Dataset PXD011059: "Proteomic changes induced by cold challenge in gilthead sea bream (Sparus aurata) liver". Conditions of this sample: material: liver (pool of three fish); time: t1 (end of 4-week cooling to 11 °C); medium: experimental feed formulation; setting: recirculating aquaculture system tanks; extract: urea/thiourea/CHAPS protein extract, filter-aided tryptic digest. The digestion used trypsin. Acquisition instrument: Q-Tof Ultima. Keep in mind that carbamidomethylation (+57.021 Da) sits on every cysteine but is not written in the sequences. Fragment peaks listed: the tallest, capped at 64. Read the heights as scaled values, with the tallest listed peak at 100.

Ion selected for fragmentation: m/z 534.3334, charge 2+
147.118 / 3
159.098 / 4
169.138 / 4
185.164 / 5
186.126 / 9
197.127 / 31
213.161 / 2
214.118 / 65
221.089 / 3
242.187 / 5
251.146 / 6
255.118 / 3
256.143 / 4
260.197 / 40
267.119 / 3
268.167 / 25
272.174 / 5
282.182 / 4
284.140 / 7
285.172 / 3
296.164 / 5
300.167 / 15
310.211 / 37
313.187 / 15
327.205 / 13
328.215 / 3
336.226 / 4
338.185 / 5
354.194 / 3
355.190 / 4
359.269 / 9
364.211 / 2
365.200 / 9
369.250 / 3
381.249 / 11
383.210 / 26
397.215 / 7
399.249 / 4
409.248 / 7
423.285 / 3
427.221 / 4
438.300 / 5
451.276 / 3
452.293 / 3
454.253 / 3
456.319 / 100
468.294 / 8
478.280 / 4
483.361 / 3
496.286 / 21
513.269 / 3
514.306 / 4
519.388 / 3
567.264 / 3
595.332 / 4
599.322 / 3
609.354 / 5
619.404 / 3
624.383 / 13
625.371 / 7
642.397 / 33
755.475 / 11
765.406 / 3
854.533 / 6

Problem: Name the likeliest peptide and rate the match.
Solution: {"VNVLWPVLK": "99%"}

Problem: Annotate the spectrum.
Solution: 260.197 is y2, 359.269 is y3, 456.319 is y4, 642.397 is y5, 755.475 is y6, 214.118 is b2, 313.187 is b3, 242.187 is y2-H2O, 625.371 is y5-NH3, 296.164 is b3-NH3, 409.248 is b4-NH3, 186.126 is a2, 185.164 is internal-VL-CO, 197.127 is internal-PV, 213.161 is internal-VL, 256.143 is internal-WP-CO, 272.174 is internal-LW-CO, 284.140 is internal-WP, 300.167 is internal-LW, 310.211 is internal-PVL, 327.205 is internal-NVL, 383.210 is internal-WPV, 496.286 is internal-VLWP